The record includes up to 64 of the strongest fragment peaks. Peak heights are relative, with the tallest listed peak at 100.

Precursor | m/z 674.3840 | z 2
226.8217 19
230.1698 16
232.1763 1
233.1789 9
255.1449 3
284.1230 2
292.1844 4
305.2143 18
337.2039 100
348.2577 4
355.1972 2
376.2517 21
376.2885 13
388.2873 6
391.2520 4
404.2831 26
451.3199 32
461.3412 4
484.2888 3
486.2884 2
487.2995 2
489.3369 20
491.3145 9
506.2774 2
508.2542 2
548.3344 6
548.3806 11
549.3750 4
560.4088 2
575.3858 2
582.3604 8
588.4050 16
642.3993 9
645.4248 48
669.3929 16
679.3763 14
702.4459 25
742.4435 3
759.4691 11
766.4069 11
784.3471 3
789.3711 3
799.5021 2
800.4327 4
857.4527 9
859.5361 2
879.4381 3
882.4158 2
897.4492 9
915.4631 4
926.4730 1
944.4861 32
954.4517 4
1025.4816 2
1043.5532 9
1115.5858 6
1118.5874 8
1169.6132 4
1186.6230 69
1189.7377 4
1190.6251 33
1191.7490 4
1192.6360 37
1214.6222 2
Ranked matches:
#1 [TMTpro]-VSGMSMK[TMTpro] | 99%
Chemical formula: C45[13C]14H104N10[15N]4O16S2; Calculated monoisotopic mass: 1346.7547 Da; Cleavages seen: 6 of 6; Neutral mass: 1346.753 Da; Residues whose order the peaks leave open: none
What each peak is:
  451.3199 y1
  582.3604 y2
  669.3929 y3
  800.4327 y4
  857.4527 y5
  944.4861 y6
  404.2831 b1
  491.3145 b2
  548.3344 b3
  679.3763 b4
  766.4069 b5
  897.4492 b6
  926.4730 y6-18
  879.4381 b6-18
  376.2885 a1
  305.2143 whole tag
Further peaks fit a co-eluting peptide: [TMTpro]-ALVNPPK[TMTpro] (2+), giving b2 489.3369, b3 588.4050, y3 645.4248, b4 702.4459, y4 759.4691, b5 799.5021

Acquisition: Protease: trypsin. Source instrument: Orbitrap Fusion Lumos.